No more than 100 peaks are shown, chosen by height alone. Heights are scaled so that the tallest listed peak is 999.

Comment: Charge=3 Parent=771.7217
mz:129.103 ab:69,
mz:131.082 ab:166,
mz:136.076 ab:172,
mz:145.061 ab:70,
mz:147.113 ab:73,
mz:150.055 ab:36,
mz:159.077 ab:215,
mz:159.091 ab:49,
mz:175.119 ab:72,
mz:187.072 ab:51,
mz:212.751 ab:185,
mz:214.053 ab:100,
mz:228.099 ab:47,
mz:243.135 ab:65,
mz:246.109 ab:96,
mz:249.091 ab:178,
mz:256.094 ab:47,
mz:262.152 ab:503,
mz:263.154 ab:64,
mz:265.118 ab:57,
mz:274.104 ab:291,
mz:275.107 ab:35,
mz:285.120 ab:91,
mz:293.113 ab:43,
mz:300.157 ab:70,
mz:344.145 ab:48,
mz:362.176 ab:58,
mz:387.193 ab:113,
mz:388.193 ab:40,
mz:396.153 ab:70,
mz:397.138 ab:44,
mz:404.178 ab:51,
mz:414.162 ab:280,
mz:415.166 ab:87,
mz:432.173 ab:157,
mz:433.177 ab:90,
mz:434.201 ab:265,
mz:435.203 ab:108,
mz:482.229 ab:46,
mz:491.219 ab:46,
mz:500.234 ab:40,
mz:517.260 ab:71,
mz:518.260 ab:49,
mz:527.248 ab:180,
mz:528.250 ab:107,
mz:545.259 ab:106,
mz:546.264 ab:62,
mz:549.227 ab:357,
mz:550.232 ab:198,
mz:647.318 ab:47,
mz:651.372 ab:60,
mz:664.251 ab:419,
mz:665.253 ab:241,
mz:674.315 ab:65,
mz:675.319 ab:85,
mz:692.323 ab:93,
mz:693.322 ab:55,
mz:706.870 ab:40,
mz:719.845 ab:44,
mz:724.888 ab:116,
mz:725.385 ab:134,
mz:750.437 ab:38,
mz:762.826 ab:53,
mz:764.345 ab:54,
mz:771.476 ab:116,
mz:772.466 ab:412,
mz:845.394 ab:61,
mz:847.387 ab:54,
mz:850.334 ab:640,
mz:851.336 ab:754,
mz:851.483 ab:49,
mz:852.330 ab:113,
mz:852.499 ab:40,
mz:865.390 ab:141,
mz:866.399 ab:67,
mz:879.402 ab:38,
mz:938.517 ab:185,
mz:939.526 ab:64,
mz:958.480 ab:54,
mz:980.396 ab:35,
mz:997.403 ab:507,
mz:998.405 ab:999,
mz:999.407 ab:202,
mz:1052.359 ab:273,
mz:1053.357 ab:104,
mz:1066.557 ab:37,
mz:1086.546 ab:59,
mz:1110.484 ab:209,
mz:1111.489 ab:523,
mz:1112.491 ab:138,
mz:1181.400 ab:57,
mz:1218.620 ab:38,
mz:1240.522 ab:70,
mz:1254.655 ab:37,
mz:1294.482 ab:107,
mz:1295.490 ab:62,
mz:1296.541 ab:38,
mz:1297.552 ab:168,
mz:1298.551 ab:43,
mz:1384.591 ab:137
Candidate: YEDKVETPPSTQSTVEYLVK
Confidence: very likely
Modified residues: none
Theoretical neutral mass: 2312.1424 Da
Share of listed intensity explained: 10%
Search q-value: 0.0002
Organism: Danio rerio
Fragment annotation: y_1-H2O 129.103; immonium Y 136.076; y_1 147.113; a_2 265.118; b_2 293.113; y_5 651.372; y_13++ 724.888; y_13++ isotope 725.385; y_6 750.437; b_6 764.345; b_7-H2O 847.387; y_7 851.483; b_7 865.390; b_7 isotope 866.399; y_8 938.517; y_8 isotope 939.526; y_11 1254.655
Another precursor seems to contribute: SASGELFWDDGDSR, charge 2, m/z 771.33; its peaks: b_2 159.077; y_1 175.119; b_3 246.109; y_2 262.152; b_5 432.173; y_4 434.201; b_6 545.259; y_5 549.227; y_6 664.251; b_7 692.323; y_7 850.334; y_8 997.403; y_9 1110.484; y_11 1296.541

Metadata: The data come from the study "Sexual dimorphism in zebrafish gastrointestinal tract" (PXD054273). Source organism: Danio rerio. The proteins had been digested by trypsin. Fragment spectra were generated by HCD and measured on Q Exactive HF.